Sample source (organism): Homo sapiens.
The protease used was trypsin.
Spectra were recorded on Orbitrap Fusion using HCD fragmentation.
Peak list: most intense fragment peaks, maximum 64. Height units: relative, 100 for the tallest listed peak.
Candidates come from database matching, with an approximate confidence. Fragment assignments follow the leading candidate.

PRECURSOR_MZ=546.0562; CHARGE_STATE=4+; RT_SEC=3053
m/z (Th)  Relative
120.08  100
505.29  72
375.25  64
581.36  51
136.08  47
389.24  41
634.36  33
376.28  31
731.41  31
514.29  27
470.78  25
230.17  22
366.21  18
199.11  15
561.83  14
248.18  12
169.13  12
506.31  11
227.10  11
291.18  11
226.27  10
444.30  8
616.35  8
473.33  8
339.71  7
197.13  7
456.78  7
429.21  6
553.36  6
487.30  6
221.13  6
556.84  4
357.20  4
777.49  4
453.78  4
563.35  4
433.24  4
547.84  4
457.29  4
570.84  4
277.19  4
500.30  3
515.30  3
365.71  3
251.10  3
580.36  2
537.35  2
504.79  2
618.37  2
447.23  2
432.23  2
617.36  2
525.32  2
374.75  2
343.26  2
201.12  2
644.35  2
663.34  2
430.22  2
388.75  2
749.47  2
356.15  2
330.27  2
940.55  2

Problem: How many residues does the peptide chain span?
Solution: Number of residues: 14.

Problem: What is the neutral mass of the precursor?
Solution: In daltons, 2180.196, from (m/z − 1.00728) × 4.

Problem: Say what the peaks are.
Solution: imm(F) at 120.08, b7-H2O++ at 505.29, b3 at 581.36, imm(Y) at 136.08, b5++ at 389.24, y3 at 634.36, y1 at 376.28, y4 at 731.41, b7++ at 514.29, b6++ at 470.78, intact tag at 230.17, y4++ at 366.21, int. PE-CO at 199.11, b8-H2O++ at 561.83, int. PV-CO at 169.13, int. PE at 227.10, b3++ at 291.18, b2 at 444.30, y3-H2O at 616.35, b4++ at 339.71, int. PV at 197.13, a3 at 553.36, y2-H2O at 487.30, y4-H2O++ at 357.20, b5 at 777.49, b3-H2O at 563.35, b8++ at 570.84, int. YS at 251.10, b1 at 343.26, int. SL at 201.12, b6 at 940.55

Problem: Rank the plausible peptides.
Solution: [+229.1629]-ITHPVYSLYFPEEK[+229.1629] (prob. 99%)

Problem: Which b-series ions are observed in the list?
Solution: b1, b2, b3, b4, b5, b6, b7 and b8.

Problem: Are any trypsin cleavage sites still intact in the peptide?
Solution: None.

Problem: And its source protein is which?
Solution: Translocation protein SEC63 homolog (SEC63, Q9UGP8), residues 634 to 647.